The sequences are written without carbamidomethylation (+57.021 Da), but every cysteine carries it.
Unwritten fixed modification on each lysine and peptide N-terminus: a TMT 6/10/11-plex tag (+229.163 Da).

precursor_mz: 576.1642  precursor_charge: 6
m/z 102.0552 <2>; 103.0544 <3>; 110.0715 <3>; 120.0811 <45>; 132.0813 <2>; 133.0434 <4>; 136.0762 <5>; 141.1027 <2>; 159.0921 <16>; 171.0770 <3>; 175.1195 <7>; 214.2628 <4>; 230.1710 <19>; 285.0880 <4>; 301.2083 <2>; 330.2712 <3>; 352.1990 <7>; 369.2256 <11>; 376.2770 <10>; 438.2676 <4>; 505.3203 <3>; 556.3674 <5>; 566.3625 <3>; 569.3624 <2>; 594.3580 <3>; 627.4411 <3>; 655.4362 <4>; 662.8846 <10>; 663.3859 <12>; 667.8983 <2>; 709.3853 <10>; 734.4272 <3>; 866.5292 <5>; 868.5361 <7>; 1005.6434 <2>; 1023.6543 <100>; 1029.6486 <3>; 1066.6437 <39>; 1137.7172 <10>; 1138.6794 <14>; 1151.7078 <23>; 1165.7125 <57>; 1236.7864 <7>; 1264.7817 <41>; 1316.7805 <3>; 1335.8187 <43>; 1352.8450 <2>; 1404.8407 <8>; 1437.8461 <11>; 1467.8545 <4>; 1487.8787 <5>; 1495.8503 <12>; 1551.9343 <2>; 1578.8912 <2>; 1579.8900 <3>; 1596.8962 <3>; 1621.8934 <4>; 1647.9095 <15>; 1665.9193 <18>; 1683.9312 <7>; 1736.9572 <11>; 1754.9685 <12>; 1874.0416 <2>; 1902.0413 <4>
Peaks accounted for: 175.1195: y1 +R; 369.2256: y3 +PP; 1023.6543: y7; 1138.6794: y8 +D; 662.8846: y9^2 +W; 1437.8461: y10 +L; 301.2083: b1 +A; 438.2676: b2 +H; 594.3580: b4 +GV; 709.3853: b5 +D; 1066.6437: b6 +K; 1165.7125: b7 +V; 1264.7817: b8 +V; 1335.8187: b9 +A; 1495.8503: b10 +C; 1596.8962: b11 +T; 1683.9312: b12 +S; 1754.9685: b13 +A; 1902.0413: b14 +F; 352.1990: y3-NH3; 1005.6434: y7-H2O; 1578.8912: b11-H2O; 1665.9193: b12-H2O; 1736.9572: b13-H2O; 566.3625: a4; 1137.7172: a7; 1236.7864: a8; 1467.8545: a10; 1874.0416: a14; 556.3674: int PTK; 627.4411: int KVVA; 655.4362: int PTKV; 110.0715: imm(H); 120.0811: imm(F); 133.0434: imm(C(cam)); 159.0921: imm(W); 230.1710: intact tag; 663.3859: y9^2 M+1; 1579.8900: b11-H2O M+1
Ranked matches:
1) AHGVDKVVACTSAFLLWDPTKVPPR 0.99
Modified residues: only the fixed ones
Elemental formula: C150[13C]12H258N37[15N]3O40S
Calculated monoisotopic mass: 3450.9418 Da
Error: -0.1 ppm
Intensity explained: 82%
Bonds covered: 19 of 24
Protein: Flavin reductase (NADPH) (BLVRB, P30043)

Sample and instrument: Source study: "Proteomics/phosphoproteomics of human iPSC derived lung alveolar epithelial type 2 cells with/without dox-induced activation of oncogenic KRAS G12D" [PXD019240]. The sample material stems from Homo sapiens. Sample conditions: strain: iPSC line with NKX2-1 GFP and SFTPC tdTomato reporters; material: iPSC-derived alveolar epithelial type 2 cells; genotype: doxycycline-inducible KRAS G12D in AAVS1; extract: whole proteome; tmt mix: doxycycline vs vehicle. Proteins were cut into peptides with trypsin. Mass spectrometer: Q Exactive HF-X. Note that fragments of known charge are reported as if singly charged.